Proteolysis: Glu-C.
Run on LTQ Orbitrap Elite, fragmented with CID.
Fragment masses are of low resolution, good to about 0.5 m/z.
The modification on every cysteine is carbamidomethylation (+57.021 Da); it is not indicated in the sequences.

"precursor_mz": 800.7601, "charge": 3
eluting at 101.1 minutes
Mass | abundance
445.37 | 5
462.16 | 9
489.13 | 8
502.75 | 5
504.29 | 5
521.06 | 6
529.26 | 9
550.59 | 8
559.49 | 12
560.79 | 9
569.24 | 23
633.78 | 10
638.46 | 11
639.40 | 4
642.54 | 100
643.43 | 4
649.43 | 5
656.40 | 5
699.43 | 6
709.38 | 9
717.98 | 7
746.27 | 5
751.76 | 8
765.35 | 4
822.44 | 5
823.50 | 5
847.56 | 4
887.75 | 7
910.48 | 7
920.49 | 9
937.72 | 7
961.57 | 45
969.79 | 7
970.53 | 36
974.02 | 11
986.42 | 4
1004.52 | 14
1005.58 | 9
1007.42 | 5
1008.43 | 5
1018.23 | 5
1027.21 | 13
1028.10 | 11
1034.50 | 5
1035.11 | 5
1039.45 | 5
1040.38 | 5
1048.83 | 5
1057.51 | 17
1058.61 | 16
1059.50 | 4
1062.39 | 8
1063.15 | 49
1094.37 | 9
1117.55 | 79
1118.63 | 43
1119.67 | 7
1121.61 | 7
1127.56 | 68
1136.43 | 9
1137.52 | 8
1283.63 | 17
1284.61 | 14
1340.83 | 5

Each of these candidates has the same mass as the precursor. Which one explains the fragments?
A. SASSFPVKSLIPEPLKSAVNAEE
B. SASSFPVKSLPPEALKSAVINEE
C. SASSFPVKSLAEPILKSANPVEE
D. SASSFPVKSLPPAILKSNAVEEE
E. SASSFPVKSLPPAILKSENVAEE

Choice A (SASSFPVKSLIPEPLKSAVNAEE). A count of matched b and y ions gives 18 for A, 10 for B, 8 for C, 7 for D and 10 for E.

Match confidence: 99%
Peak labels:
mz,ion
462.16,y4
502.75,b10(2+)
529.26,y10(2+)
559.49,b11(2+)
633.78,y12-NH3(2+) or y12-H2O(2+)
642.54,y12(2+)
751.76,b22(3+)
920.49,b18(2+)
970.53,b19(2+)
986.42,b10-H2O
1004.52,b10
1005.58,b10 M+1
1027.21,b20(2+)
1034.50,y19(2+)
1039.45,y10-H2O
1057.51,y10
1117.55,b11
1118.63,b11 M+1
1121.61,y21(2+)
1127.56,b22(2+)
1283.63,y12
1284.61,y12 M+1